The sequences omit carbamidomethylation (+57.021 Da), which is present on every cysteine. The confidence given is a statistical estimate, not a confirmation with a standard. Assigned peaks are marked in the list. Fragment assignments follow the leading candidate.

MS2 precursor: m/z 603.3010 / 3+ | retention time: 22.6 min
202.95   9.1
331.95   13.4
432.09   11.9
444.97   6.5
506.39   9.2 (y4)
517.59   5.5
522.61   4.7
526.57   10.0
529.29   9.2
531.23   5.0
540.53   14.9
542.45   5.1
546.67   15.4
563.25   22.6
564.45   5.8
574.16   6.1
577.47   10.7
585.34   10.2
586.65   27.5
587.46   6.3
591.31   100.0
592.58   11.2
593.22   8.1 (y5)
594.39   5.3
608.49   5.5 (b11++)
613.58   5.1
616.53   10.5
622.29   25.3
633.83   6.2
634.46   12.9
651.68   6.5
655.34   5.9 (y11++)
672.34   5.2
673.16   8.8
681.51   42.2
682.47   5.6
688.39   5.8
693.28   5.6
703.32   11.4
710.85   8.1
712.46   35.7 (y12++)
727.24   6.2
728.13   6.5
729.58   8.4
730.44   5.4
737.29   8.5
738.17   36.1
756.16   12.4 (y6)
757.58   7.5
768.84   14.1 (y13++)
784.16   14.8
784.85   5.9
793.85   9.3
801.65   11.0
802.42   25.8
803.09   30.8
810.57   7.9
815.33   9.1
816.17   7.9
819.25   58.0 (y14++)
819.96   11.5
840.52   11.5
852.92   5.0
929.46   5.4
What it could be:
- GITINTSHVEYSTETR, probability 99%
PTMs: none; Formula: C76H122N22O29; Calculated monoisotopic mass: 1806.8748 Da; Precursor mass error: +3.5 ppm; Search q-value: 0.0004; Species: Trichococcus patagoniensis; Neutral mass: 1806.881 Da

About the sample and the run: Sampled organism(s): Trichococcus patagoniensis. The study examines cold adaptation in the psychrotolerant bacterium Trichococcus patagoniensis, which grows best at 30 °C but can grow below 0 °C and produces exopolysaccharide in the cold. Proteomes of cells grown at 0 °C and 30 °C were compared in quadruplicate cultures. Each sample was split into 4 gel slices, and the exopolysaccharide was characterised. Recorded for this sample: strain: DSM 18806T; material: cells; treatment: growth at 30 °C; extract: French press lysate, in-gel tryptic digest; fraction: gel slice a. The digest was prepared with trypsin. Acquisition details: instrument LTQ Orbitrap, fragmentation CID. The fragment scans are low resolution (about ±0.5 m/z).